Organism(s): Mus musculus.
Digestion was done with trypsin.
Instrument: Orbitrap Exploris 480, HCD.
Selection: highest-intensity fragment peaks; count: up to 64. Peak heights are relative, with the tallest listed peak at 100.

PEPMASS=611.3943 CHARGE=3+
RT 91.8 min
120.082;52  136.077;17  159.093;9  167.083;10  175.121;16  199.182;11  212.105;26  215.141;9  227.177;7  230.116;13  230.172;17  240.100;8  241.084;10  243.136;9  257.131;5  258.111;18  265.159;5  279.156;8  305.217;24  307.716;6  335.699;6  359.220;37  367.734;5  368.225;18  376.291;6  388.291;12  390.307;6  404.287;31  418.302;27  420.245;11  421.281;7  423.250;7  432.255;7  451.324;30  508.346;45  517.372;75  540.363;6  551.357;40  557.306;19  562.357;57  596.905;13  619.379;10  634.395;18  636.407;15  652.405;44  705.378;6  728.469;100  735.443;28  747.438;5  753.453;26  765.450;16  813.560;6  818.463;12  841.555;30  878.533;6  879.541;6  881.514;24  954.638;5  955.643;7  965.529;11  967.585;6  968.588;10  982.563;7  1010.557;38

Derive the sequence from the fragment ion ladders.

Precursor m/z = 611.3943, charge = 3+, neutral mass = 1831.161 Da.

With water plus a proton (19.018) as the starting point, the y ladder from the C-terminus reads:
y1 451.324: +432.306 = K(+304.21)
y2 508.346: +57.022 = G
y3 636.407: +128.061 = Q
y4 765.450: +129.043 = E
y5 878.533: +113.083 = L/I
Intact peptide (MH+) less the final y ion: 953.64 = an unread stretch

Series: b; read from: N-terminus; start: a proton (1.007):
b1 418.302: +417.295 = L/I with the terminal +304.21
b2 517.372: +99.070 = V
b4 728.469: +211.097 = a gap consistent with N + P
b5 841.555: +113.086 = L/I
b6 954.638: +113.083 = L/I

Together the steps give (+304.21)-LV<gap 211.097>LLLEQGK(+304.21), with each open stretch written as its mass. Leu and Ile weigh the same, so both are written L.

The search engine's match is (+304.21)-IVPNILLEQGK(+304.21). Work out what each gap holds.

The gap of 211.097 is PN, calculated 211.096.
Peptide mass: 1831.143 Da (calculated).

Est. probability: 0.99
Peak identities: {"728.469": "b4", "517.372": "b2", "508.346": "y2", "551.357": "internal-PNILL", "841.555": "b5", "451.324": "y1", "418.302": "b1", "305.217": "intact tag", "765.450": "y4", "636.407": "y3", "619.379": "y3-NH3", "879.541": "y5 isotope", "878.533": "y5", "390.307": "a1", "813.560": "a5", "747.438": "y4-H2O", "954.638": "b6"}